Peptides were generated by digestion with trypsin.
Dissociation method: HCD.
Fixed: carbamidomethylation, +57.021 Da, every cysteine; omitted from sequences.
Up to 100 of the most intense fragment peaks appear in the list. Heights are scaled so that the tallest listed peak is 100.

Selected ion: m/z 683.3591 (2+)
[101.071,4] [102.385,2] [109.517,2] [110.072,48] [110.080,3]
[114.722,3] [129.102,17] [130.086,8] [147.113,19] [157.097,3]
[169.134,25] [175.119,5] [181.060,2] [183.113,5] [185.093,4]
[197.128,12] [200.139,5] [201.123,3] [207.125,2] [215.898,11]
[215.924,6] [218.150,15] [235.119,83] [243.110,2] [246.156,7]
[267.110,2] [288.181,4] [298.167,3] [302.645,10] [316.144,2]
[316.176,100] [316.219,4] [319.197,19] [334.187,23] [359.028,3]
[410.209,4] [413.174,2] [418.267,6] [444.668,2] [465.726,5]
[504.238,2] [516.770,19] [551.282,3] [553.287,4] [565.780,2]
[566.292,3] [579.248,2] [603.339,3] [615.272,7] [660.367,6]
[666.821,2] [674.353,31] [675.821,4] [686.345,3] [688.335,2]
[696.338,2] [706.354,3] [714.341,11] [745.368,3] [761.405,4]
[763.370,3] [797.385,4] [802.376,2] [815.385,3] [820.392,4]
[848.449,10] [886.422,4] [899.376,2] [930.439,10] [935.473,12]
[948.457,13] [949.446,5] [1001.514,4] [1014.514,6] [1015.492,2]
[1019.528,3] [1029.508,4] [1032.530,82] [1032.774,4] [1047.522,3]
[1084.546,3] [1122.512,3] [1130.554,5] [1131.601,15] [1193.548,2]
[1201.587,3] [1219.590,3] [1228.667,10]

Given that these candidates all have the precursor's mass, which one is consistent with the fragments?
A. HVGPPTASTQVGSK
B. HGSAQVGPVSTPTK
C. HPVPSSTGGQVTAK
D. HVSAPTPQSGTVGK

Option C. Matched b and y ions: 3 for A, 3 for B, 21 for C and 3 for D.

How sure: 99%
Fragment assignments: imm Q at 101.07, imm H at 110.07, y1-H2O at 129.10, y1-NH3 at 130.09, y1 at 147.11, int PS-CO at 157.10, int PV-CO at 169.13, int PS at 185.09, int PV at 197.13, y2-H2O at 200.14, y2-NH3 at 201.12, a2 at 207.13, y2 at 218.15, b2 at 235.12, int GGQ at 243.11, b3-H2O at 316.18, y3 at 319.20, b3 at 334.19, y4 at 418.27, b10-H2O^2 at 465.73, y11^2 at 516.77, b12-H2O^2 at 565.78, y6 at 603.34, y7 at 660.37, precursor-H2O^2 at 674.35, b7-H2O at 688.34, b7 at 706.35, b8-H2O at 745.37, y8 at 761.41, b8 at 763.37, b9-H2O at 802.38, b9 at 820.39, y9 at 848.45, b10-H2O at 930.44, y10 at 935.47, b10 at 948.46, y11-H2O at 1014.51, y11-NH3 at 1015.49, a11 at 1019.53, b11-H2O at 1029.51, y11 at 1032.53, b11 at 1047.52, b12-H2O at 1130.55, y12 at 1131.60, b13-H2O at 1201.59, b13 at 1219.59, y13 at 1228.67